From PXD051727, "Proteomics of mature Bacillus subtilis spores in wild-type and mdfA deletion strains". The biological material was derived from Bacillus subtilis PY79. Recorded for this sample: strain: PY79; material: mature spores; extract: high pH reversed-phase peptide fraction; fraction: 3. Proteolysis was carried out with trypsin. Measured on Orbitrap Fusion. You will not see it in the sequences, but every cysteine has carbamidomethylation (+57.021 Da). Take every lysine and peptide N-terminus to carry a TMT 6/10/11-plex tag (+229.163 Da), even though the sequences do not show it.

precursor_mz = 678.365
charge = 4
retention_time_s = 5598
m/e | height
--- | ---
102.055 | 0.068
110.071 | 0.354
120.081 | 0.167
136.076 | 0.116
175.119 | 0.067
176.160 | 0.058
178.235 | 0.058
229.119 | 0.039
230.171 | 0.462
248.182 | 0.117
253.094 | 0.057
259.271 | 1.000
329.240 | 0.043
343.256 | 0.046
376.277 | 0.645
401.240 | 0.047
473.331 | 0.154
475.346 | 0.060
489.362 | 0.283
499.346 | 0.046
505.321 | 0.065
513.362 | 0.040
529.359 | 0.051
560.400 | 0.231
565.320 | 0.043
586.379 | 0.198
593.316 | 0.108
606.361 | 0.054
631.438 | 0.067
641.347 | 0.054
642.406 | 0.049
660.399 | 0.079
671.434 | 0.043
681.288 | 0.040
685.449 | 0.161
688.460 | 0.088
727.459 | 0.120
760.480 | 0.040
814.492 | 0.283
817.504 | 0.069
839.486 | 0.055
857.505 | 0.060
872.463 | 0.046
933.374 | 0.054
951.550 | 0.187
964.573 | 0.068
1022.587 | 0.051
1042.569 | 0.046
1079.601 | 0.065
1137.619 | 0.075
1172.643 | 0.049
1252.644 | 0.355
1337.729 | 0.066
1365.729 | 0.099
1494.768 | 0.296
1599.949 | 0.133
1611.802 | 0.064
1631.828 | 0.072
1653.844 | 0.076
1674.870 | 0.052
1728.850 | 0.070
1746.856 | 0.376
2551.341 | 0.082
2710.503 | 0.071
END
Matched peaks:
376.277: y1
489.362: y2
560.400: y3
688.460: y4
817.504: y5
964.573: y6
1079.601: y7
343.256: b1
529.359: b3
586.379: b4
685.449: b5
814.492: b6
951.550: b7
1022.587: b8
1137.619: b9
1252.644: b10
1365.729: b11
1494.768: b12
1631.828: b13
1746.856: b14
671.434: y4-17
1728.850: b14-18
1337.729: a11
229.119: internal VE
253.094: internal HD
102.055: immonium E
110.071: immonium H
120.081: immonium F
230.171: tag ion
Possible peptides:
1) LSVGVEHADDLEHDFEQALK 0.90
Modifications: only the fixed ones
Formula: C114[13C]8H190N28[15N]2O39
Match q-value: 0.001
Stretches of unproven order: S2-V3